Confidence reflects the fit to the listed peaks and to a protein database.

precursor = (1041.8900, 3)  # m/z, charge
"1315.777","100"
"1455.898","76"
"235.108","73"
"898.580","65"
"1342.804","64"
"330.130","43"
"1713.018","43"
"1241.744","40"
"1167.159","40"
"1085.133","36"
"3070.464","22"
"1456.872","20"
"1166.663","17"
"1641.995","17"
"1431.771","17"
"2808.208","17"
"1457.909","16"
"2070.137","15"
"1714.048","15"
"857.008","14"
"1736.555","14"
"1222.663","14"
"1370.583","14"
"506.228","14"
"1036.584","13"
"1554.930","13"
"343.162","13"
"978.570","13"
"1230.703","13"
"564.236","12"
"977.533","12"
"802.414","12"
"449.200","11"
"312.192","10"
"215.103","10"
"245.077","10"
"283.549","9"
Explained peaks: y8 (898.580) | y11 (1241.744) | y12 (1342.804) | y13 (1455.898) | y14 (1554.930) | y15 (1641.995) | y16 (1713.018) | y16 2+ (857.008) | y20 2+ (1085.133) | y21 2+ (1166.663) | y22 2+ (1230.703) | b2 (235.108) | b4 (449.200) | b5 (564.236) | internal VD (215.103) | internal DE (245.077) | internal VDD (330.130) | internal DVQ (343.162) | internal DVQY (506.228) | y21 2+ isotope (1167.159)
Assignment: YAVDDVQYVDEIASVLTSQKPSVLLTLR via the M+1 peak (85%); or none of these (15%)
PTMs: none; Calculated mass: 3121.6547 Da; Explained intensity: 65%; Species: Homo sapiens; Neutral mass: 3122.648 Da (M+1 peak); Order not shown by the fragments: Y1-A2, V3-D4, V9-I12, S18-K20, P21-R28

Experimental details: The biological source of the sample is Homo sapiens. Experimental condition: method: shotgun proteomics, Q Exactive. Enzyme used for proteolysis: trypsin. Fragment ions were generated by HCD.